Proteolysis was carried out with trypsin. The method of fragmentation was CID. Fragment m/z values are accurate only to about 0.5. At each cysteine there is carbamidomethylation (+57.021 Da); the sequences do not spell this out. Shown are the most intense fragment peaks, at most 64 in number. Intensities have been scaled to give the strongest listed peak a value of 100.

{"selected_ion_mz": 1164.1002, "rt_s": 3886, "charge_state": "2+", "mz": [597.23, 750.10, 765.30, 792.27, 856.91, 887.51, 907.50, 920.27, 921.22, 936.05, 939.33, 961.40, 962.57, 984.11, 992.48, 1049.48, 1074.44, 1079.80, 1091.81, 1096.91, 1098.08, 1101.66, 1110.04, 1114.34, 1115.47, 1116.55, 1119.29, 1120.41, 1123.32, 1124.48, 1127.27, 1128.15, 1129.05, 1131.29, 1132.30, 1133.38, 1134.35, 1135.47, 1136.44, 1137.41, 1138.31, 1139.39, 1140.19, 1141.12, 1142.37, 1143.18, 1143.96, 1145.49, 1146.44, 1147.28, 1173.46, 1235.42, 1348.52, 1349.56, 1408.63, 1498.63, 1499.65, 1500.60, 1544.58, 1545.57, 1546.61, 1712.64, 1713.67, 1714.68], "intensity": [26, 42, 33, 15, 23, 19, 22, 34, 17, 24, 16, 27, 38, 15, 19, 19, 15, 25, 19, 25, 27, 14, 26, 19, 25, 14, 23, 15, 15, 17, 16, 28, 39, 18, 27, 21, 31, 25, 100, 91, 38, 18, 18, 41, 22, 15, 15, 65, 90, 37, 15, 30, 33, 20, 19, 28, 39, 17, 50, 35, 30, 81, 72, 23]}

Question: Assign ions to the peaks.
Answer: 1136.44 (y11); 1137.41 (y11 13C); 1712.64 (y17); 1713.67 (y17 13C); 1544.58 (y15); 1545.57 (y15 13C); 920.27 (y9); 765.30 (b8-H2O); 1348.52 (y13); 1235.42 (y12); 961.40 (b10-H2O); 597.23 (b6-H2O); 936.05 (y19++); 856.91 (y17++); 907.50 (y18++); 1349.56 (y13 13C); 1049.48 (y10); 992.48 (y20++); 921.22 (y9 13C); 1074.44 (b11-H2O); 792.27 (y7)

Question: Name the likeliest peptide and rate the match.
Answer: ITELGTPAPVLVSEGANTMDVGR 99%

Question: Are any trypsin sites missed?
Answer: None were missed.

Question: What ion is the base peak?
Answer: You are looking at y11 at m/z 1136.44, which corresponds to the last 11 residues (SEGANTMDVGR), charge 1+.

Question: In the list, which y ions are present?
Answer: y7, y9, y10, y11, y12, y13, y15, y17, y18, y19 and y20.

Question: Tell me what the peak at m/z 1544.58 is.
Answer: m/z 1544.58 is y15: the last 15 residues (PVLVSEGANTMDVGR), charge 1+.